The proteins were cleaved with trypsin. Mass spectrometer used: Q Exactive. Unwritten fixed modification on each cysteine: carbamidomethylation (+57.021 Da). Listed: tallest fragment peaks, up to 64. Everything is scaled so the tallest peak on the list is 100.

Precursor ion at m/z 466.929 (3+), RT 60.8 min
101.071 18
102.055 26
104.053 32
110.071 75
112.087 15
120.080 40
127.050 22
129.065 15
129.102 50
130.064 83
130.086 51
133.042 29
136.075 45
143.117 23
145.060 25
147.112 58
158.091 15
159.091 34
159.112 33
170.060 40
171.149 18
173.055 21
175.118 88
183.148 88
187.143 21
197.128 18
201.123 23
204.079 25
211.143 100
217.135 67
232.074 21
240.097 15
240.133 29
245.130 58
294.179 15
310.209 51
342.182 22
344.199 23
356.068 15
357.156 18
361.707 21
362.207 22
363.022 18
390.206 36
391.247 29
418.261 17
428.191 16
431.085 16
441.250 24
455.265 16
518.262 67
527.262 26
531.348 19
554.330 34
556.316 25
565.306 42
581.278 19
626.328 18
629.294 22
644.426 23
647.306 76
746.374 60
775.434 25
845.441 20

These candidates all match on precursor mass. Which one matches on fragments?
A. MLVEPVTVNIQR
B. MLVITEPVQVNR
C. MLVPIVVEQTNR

(C)
Compare the matched b and y ions: 3 for A, 3 for B and 10 for C.

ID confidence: very high, 99%
Assigned peaks: 101.071 -> imm Q; 102.055 -> imm E; 104.053 -> imm M; 112.087 -> imm R-17; 158.091 -> y1-17; 175.118 -> y1; 217.135 -> a2; 245.130 -> b2; 310.209 -> int. LVP; 344.199 -> b3; 390.206 -> y3; 441.250 -> b4; 518.262 -> y4; 554.330 -> b5; 629.294 -> y5-18; 647.306 -> y5; 746.374 -> y6; 845.441 -> y7